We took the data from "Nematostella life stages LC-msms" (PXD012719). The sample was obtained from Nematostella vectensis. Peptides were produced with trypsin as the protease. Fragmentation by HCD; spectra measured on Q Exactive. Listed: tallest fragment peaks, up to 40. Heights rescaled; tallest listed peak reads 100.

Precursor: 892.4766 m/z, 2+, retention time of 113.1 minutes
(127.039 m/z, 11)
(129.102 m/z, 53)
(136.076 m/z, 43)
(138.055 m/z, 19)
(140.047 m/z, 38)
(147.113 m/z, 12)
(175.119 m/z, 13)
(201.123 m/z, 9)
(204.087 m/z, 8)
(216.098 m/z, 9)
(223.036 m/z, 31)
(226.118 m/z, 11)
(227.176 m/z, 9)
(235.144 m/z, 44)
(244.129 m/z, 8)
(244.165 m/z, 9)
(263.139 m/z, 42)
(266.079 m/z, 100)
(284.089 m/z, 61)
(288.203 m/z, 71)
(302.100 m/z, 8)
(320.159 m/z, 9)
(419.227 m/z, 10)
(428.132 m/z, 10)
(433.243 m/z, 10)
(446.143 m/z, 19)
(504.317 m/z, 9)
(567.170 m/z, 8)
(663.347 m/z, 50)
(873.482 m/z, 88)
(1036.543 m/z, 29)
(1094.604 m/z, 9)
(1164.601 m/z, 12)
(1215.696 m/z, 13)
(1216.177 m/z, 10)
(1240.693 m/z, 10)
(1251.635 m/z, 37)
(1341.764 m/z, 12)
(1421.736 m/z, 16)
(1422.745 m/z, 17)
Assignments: {"129.10": "y1-H2O", "147.11": "y1", "201.12": "y2-NH3", "226.12": "b2-H2O", "244.13": "b2", "1240.69": "y11"}
Likeliest peptide: DKNWTNFVFITTVAK
Assignment confidence: 60%